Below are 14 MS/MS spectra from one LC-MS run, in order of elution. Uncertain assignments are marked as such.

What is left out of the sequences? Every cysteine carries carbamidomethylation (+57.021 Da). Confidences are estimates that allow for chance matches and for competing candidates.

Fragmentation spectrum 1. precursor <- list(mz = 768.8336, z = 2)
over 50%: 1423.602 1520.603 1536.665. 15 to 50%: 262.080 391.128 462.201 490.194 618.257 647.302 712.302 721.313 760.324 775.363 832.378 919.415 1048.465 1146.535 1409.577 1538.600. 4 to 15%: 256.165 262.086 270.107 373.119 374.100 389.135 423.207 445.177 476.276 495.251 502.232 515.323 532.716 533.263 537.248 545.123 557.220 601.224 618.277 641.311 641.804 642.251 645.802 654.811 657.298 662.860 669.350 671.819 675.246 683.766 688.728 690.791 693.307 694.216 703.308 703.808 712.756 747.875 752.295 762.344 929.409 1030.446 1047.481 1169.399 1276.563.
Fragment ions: 533.26: y5, 647.30: y6 +N, 775.36: y7 +Q, 832.38: y8 +G, 919.42: y9 +S, 1047.48: y10 +Q, 1146.54: y11 +V, 262.09: b2 +M(+15.99)N, 391.13: b3 +E, 490.19: b4 +V, 618.26: b5 +Q, 1030.45: y10-NH3, 373.12: b3-H2O, 374.10: b3-NH3, 601.22: b5-NH3, 462.20: a4, 760.32: precursor-NH3 2+, 1536.67: precursor
Peptide call: M(+15.99)NEVQSGQNGEEAK 99%
Calculated monoisotopic mass: 1535.6522 Da; Mass error: +0.3 ppm

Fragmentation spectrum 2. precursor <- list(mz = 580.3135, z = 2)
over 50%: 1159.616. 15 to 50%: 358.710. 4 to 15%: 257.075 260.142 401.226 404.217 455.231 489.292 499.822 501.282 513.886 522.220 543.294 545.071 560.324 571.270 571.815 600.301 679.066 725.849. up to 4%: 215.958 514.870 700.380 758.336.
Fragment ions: 489.29: y4, 560.32: y5 +A, 358.71: y7 2+ +GV, 501.28: y10 2+ +GLD, 600.30: b7, 543.29: y5-NH3, 1159.62: precursor
Peptide call: TGGLDGVAGTRR 90%
Calculated monoisotopic mass: 1158.6105 Da; Mass error: +1.6 ppm

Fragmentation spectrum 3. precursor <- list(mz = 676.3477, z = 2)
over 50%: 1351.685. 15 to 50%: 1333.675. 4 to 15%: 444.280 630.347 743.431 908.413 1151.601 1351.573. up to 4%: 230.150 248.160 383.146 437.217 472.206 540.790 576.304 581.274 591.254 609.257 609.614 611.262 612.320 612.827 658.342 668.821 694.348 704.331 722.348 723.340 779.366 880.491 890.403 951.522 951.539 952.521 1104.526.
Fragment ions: 248.16: y2 +TK, 444.28: y4 +PV, 630.35: y6 +GE, 743.43: y7 +L, 880.49: y8 +H, 951.52: y9 +A, 540.79: y10 2+ +E, 1151.60: y11 +A, 576.30: y11 2+, 472.21: b5, 609.26: b6 +H, 722.35: b7 +L, 779.37: b8 +G, 908.41: b9 +E, 1104.53: b11 +PV, 230.15: y2-H2O, 591.25: b6-H2O, 704.33: b7-H2O, 890.40: b9-H2O, 694.35: a7, 1351.69: precursor, 437.22: int HLGE
Peptide call: EAAEAHLGEPVTK 99%
Calculated monoisotopic mass: 1350.6779 Da; Mass error: +2.1 ppm

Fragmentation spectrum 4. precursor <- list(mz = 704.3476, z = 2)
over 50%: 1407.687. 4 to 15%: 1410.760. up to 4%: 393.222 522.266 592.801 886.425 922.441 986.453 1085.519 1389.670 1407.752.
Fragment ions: 393.22: y3 +AFR, 522.27: y4 +E, 922.44: y7 +ERD, 886.43: b8, 1407.69: precursor
Peptide call: AITAEERDEAFR 90%
Calculated monoisotopic mass: 1406.6790 Da; Mass error: +1.2 ppm

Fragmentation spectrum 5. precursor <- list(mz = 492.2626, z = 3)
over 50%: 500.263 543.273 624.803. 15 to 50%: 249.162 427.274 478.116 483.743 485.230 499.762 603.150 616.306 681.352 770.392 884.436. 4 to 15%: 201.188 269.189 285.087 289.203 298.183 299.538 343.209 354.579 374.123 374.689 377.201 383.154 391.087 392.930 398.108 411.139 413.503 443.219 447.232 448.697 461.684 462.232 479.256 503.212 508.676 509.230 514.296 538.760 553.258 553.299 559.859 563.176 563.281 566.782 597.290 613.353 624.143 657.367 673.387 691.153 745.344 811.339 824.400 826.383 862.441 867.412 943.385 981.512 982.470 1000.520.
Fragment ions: 499.76: y8 2+, 543.27: y9 2+ +S, 624.80: y10 2+ +Y, 681.35: y11 2+ +I, 427.27: y3-NH3, 770.39: y6-NH3, 884.44: y7-NH3, 616.31: y10-NH3 2+
Peptide call: LIYSPNDNNRIR 90%
Calculated monoisotopic mass: 1473.7688 Da; Mass error: -1.9 ppm

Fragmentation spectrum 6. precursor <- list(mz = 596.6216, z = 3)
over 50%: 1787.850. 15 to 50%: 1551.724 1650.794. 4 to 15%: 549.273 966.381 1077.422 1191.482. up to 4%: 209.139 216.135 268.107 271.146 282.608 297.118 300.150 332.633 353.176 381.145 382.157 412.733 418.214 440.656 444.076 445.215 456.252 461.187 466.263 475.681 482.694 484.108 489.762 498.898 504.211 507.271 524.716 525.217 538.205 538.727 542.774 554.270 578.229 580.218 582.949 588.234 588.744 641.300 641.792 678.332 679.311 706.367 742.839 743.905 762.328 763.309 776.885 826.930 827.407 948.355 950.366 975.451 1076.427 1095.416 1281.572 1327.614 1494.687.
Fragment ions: 549.27: y4, 678.33: y5 +E, 1281.57: y10, 641.30: y10 2+, 1494.69: y12 +GR, 1551.72: y13 +G, 1650.79: y14 +V, 507.27: b5, 445.22: y3-NH3, 418.21: b8-NH3 2+, 209.14: a2, 1787.85: precursor, 504.21: int ESWT
Peptide call: HVGGRPFTEEESWTR 90%
Calculated monoisotopic mass: 1786.8387 Da; Mass error: +2.4 ppm

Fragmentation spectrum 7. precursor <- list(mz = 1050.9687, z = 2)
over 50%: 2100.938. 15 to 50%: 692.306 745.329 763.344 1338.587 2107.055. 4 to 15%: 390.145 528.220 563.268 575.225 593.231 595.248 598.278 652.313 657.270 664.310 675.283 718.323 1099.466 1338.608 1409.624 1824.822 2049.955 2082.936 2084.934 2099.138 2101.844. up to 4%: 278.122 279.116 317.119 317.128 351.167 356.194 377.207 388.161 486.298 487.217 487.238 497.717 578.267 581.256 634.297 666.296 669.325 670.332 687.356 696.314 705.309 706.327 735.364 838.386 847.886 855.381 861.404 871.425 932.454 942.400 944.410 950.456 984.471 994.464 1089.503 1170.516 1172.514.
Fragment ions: 595.25: y5, 666.30: y6 +A, 1099.47: y11, 1170.52: y12 +A, 1338.59: y14 +PA, 1409.62: y15 +A, 705.31: y15 2+, 1824.82: y19, 593.23: b5, 692.31: b6 +V, 763.34: b7 +A, 1089.50: b11, 497.72: y10-H2O 2+, 696.31: y15-H2O 2+, 838.39: y18-H2O 2+, 390.15: b3-H2O, 575.23: b5-H2O, 675.28: b6-NH3, 745.33: b7-H2O, 984.47: b10-H2O, 664.31: a6, 2100.94: precursor, 317.13: int MGQ, 356.19: int GQVA
Peptide call: EFMGQVAPAASASSTASDM(+15.99)AR 90%
Calculated monoisotopic mass: 2099.9252 Da; Mass error: -1.1 ppm

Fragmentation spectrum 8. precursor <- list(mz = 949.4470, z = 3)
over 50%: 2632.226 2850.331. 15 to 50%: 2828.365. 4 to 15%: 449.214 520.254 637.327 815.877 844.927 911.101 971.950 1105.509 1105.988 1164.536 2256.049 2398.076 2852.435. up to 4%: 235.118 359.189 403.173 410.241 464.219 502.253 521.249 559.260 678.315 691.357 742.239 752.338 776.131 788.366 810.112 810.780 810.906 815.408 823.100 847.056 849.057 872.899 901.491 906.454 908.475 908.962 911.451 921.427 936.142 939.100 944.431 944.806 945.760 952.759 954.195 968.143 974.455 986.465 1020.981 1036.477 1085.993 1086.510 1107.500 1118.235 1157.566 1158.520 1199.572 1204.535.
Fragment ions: 637.33: y5, 986.47: y8 +AYD, 1020.98: y17 2+, 2256.05: y19 +SQ, 2398.08: y21 +AA, 1199.57: y21 2+, 2632.23: y23 +PH, 911.10: y24 3+ +V, 449.21: b4, 520.25: b5 +A, 678.32: b7 +AS, 1105.51: b20 2+, 788.37: b8-H2O, 1086.51: b11-NH3
Peptide call: DVPHAASQVTPDREIDEAYDGELYR 90%
Calculated monoisotopic mass: 2845.3155 Da; Mass error: +1.3 ppm

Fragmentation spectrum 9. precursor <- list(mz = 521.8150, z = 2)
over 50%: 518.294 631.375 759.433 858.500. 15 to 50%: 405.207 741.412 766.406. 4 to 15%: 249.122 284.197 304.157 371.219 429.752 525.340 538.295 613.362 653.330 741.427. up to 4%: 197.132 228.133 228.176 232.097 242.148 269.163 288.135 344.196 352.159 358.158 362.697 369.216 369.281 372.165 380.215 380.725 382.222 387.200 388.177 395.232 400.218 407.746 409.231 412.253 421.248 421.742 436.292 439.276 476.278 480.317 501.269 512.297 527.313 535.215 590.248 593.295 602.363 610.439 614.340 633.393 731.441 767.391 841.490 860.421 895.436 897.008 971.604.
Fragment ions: 304.16: y2 +ER, 405.21: y3 +T, 518.29: y4 +L, 631.38: y5 +L, 759.43: y6 +Q, 380.22: y6 2+, 858.50: y7 +V, 429.75: y7 2+, 971.60: y8 +L, 284.20: b3 +ALV, 412.25: b4 +Q, 525.34: b5 +L, 387.20: y3-H2O, 388.18: y3-NH3, 501.27: y4-NH3, 613.36: y5-H2O, 614.34: y5-NH3, 741.43: y6-H2O, 371.22: y6-H2O 2+, 841.49: y7-NH3, 421.25: y7-NH3 2+, 395.23: b4-NH3, 228.13: int VQ, 242.15: int QL
Peptide call: ALVQLLTER 99%
Calculated monoisotopic mass: 1041.6182 Da; Mass error: -2.7 ppm

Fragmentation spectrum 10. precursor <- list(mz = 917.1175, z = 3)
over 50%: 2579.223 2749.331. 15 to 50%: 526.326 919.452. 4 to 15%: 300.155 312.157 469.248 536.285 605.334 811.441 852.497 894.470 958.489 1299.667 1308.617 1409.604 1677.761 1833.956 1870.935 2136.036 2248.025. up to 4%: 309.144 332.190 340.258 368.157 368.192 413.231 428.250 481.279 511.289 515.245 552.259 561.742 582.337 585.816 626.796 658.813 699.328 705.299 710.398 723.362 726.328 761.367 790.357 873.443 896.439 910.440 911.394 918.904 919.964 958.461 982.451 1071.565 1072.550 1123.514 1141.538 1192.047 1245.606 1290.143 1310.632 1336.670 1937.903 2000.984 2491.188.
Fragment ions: 332.19: y4, 469.25: y5 +H, 582.34: y6 +L, 710.40: y7 +Q, 811.44: y8 +T, 958.49: y9 +M(+15.99), 1071.57: y10 +I, 536.29: y10 2+, 585.82: y11 2+ +V, 1299.67: y12 +E, 1870.94: y19, 1192.05: y23 2+, 2579.22: y25 +PV, 561.74: b11 2+, 790.36: b16 2+, 896.44: b18 2+ +VI, 2749.33: precursor, 300.16: int AEV, 312.16: int PVD
Peptide call: GIPVDMHEGEGVSAAEVIM(+15.99)TQLHAGGK 99%
Calculated monoisotopic mass: 2748.3211 Da; Mass error: +3.5 ppm

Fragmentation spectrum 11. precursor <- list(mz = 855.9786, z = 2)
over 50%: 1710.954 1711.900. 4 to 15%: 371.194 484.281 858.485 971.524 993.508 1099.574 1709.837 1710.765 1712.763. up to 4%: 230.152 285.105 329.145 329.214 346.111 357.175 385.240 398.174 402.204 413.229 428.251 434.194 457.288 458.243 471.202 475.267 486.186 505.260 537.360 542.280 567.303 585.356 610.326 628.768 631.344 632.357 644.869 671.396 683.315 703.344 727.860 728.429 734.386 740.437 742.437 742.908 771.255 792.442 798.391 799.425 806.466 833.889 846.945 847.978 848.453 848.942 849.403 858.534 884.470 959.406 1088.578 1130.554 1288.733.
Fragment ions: 632.36: y5, 971.52: y8 +PEL, 371.19: b4, 484.28: b5 +L, 740.44: b7 +KQ, 1710.95: precursor
Peptide call: AGEILKQPELAWSLR 90%
Calculated monoisotopic mass: 1709.9465 Da; Mass error: -2.2 ppm

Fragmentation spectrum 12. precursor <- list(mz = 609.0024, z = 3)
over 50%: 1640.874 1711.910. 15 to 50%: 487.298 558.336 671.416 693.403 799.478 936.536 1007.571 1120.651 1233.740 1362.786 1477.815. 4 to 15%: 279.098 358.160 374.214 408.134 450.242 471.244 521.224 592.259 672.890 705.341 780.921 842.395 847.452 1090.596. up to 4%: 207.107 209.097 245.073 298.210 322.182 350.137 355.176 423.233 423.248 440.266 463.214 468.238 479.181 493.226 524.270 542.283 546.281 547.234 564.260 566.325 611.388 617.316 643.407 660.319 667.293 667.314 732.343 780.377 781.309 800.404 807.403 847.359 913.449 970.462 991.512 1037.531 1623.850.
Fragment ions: 374.21: y3 +AQR, 487.30: y4 +L, 558.34: y5 +A, 671.42: y6 +L, 799.48: y7 +Q, 936.54: y8 +H, 1007.57: y9 +A, 1120.65: y10 +L, 1233.74: y11 +L, 1362.79: y12 +E, 1477.82: y13 +D, 1640.87: y14 +Y, 1711.91: y15 +A, 463.21: b4, 592.26: b5 +E, 705.34: b6 +L, 672.89: y12-H2O 2+, 1623.85: y14-NH3, 847.45: y15-H2O 2+, 279.10: int YD, 298.21: int LLA, 350.14: int AYD, 358.16: int DEL, 450.24: int LAHQ, 471.24: int DELL, 521.22: int YDEL
Peptide call: LAYDELLAHQLALAQR 99%
Calculated monoisotopic mass: 1823.9894 Da; Mass error: -2.2 ppm

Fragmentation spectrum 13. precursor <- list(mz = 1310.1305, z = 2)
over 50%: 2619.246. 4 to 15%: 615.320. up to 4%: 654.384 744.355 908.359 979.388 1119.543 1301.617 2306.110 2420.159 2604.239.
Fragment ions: 615.32: y5, 744.36: y6 +E, 1119.54: y9 +FDL, 2306.11: y22, 2420.16: y23 +N, 1301.62: precursor-NH3 2+, 2619.25: precursor
Peptide call: QANPGSGASTLNVTAMFDLEPNTQR 60%

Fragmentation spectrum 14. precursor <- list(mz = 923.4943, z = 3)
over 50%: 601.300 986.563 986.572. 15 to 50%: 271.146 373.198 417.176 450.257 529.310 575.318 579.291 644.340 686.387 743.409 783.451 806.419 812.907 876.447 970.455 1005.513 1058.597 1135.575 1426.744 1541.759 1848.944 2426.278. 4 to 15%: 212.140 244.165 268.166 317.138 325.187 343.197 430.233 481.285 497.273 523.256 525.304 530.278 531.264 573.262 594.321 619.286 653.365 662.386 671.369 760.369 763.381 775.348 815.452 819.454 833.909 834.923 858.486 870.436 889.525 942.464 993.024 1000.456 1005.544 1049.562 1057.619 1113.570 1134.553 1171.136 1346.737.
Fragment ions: 244.17: y2 +PK, 662.39: y6, 889.53: y9 +AGV, 986.56: y10 +P, 1057.62: y11 +A, 529.31: y11 2+, 993.02: y20 2+, 1049.56: y21 2+ +L, 1113.57: y22 2+ +Q, 343.20: b4, 430.23: b5 +S, 671.37: b7 +LQ, 1426.74: b14, 1541.76: b15 +D, 2426.28: b25, 325.19: b4-H2O, 525.30: b6-H2O, 653.37: b7-H2O, 268.17: int AVP
Peptide call: GTALSLQLGFSHDVDVAAPAGVTFAVPK 90%
Calculated monoisotopic mass: 2767.4545 Da; Mass error: +2.4 ppm

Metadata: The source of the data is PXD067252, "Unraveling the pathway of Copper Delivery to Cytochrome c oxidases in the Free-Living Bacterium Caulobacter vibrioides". Sample organism: Caulobacter vibrioides NA1000. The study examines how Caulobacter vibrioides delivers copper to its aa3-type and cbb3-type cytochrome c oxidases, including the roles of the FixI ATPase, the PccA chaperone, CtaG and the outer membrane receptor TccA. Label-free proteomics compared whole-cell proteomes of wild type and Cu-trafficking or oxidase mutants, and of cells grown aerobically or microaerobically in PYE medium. Sample details: strain: NA1000; material: whole cells. Protein cleavage by trypsin. Instrument for these spectra: timsTOF Pro.